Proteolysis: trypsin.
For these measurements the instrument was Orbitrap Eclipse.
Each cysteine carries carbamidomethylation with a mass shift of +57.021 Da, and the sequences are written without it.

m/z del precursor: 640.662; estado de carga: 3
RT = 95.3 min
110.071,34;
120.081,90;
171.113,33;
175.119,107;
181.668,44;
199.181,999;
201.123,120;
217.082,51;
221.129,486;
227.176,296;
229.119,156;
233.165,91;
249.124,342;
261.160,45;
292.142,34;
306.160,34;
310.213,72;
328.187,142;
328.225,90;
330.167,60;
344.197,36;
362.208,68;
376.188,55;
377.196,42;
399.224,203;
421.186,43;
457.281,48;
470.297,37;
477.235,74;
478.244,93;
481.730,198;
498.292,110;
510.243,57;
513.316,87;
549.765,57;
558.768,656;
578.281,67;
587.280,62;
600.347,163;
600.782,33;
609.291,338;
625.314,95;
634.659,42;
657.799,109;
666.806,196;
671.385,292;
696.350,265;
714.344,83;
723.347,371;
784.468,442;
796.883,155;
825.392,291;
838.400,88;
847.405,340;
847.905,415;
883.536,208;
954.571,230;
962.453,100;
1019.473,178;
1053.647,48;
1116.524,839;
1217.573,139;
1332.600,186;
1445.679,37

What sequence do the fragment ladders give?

Neutral precursor mass: 1918.964 Da, from m/z 640.662 at charge 3+.

The y ladder begins at 19.018 (water plus a proton) and is read from the C-terminus:
y1 175.119: +156.101 = R
y2 306.160: +131.041 = M
y3 377.196: +71.036 = A
y4 478.244: +101.048 = T
y5 625.314: +147.070 = F
y6 696.350: +71.036 = A
y7 825.392: +129.042 = E
y8 962.453: +137.061 = H
y9 1019.473: +57.020 = G
y10 1116.524: +97.051 = P
y11 1217.573: +101.049 = T
y12 1332.600: +115.027 = D
y13 1445.679: +113.079 = L/I
From: last y ion; to: whole peptide (MH+); difference: 474.29 = residues not identified by this step

For the b series, read from the N-terminus and start from a proton (1.007):
b2 227.176: +226.169 = a gap consistent with L/I + L/I
b3 328.225: +101.049 = T

Across the two ladders, b 328.225 to the complement of y 1445.679: 147.07 = F

From these steps alone: [226.169 Da]TFLDTPGHEAFTAMR. Leu and Ile weigh the same, so both are written L.

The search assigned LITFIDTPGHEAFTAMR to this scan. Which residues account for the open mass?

- LI: calculated 226.168, observed 226.169
The peptide's calculated mass is 1918.961 Da.

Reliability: very high, 99%
Fragment assignments: 175.12 (y1), 306.16 (y2), 377.20 (y3), 478.24 (y4), 625.31 (y5), 696.35 (y6), 825.39 (y7), 962.45 (y8), 481.73 (y8^2+), 1019.47 (y9), 510.24 (y9^2+), 1116.52 (y10), 558.77 (y10^2+), 1217.57 (y11), 609.29 (y11^2+), 1332.60 (y12), 666.81 (y12^2+), 1445.68 (y13), 723.35 (y13^2+), 796.88 (y14^2+), 847.41 (y15^2+), 227.18 (b2), 328.23 (b3), 549.77 (y10-H2O^2+), 600.78 (y11-NH3^2+), 657.80 (y12-H2O^2+), 714.34 (y13-H2O^2+), 838.40 (y15-H2O^2+), 310.21 (b3-H2O), 457.28 (b4-H2O), 199.18 (a2), 634.66 (p-H2O^3+), 217.08 (DT internal), 221.13 (TF-CO internal), 233.17 (FI-CO internal), 249.12 (TF internal), 261.16 (FI internal), 292.14 (PGH internal), 330.17 (IDT internal), 344.20 (ITF-H2O internal), 362.21 (ITF internal), 376.19 (FID internal), 421.19 (PGHE internal), 477.24 (TFID internal), 110.07 (Imm-H), 120.08 (Imm-F), 847.91 (y15^2+ M+1)
Likely also present: DIVAVIASPLQR/2 at m/z 641.38, with 229.12 (b2), 328.19 (b3), 399.22 (b4), 498.29 (b5), 513.32 (y4), 600.35 (y5), 671.39 (y6), 784.47 (y7), 883.54 (y8), 954.57 (y9), 1053.65 (y10)